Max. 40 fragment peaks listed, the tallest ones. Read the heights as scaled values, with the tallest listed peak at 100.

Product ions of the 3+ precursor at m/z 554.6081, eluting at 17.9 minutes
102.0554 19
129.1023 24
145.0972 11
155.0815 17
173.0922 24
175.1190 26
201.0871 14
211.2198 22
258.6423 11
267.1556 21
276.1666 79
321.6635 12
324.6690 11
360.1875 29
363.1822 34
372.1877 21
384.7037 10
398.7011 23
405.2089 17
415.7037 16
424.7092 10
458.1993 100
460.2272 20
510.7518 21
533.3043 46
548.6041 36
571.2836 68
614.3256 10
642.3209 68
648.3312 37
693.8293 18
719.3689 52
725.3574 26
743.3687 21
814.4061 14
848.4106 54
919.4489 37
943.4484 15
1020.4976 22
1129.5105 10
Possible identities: {"RDADIATAEADKETR": "very strong"}
Modified residues: none
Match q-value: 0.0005
Source protein: Flotillin-like protein FloT (floT, O32076)
Organism: Bacillus subtilis
Neutral mass: 1660.802 Da
Order not shown by the fragments: R1-D4
Identified fragments:
102.0554 19 E immonium
129.1023 24 unknown
145.0972 11 int AT-CO
155.0815 17 int AT-H2O
173.0922 24 int AT
175.1190 26 y_1
201.0871 14 int AE
211.2198 22 unknown
258.6423 11 y_4-NH3^2
267.1556 21 y_4^2
276.1666 79 y_2
321.6635 12 b_6^2
324.6690 11 y_5^2
360.1875 29 y_6^2
363.1822 34 b_7-H2O^2
372.1877 21 b_7^2
384.7037 10 unknown
398.7011 23 b_8-H2O^2
405.2089 17 y_3
415.7037 16 y_7-H2O^2
424.7092 10 y_7^2
458.1993 100 b_4
460.2272 20 y_8^2
510.7518 21 y_9^2
533.3043 46 y_4
548.6041 36 prec-H2O^3
571.2836 68 b_5
614.3256 10 a_6
642.3209 68 b_6
648.3312 37 y_5
693.8293 18 b_13^2
719.3689 52 y_6
725.3574 26 b_7-H2O
743.3687 21 b_7
814.4061 14 b_8
848.4106 54 y_7
919.4489 37 y_8
943.4484 15 b_9
1020.4976 22 y_9
1129.5105 10 b_11

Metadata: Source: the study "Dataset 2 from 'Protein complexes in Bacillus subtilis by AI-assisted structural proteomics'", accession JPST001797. The sample comes from Bacillus subtilis subsp. subtilis str. 168. Sample details: strain: 168; material: cell debris (insoluble fraction); treatment: in-cell crosslinking with DSSO; fraction: SCX 14. Digestion was done with trypsin. The instrument was Q Exactive HF.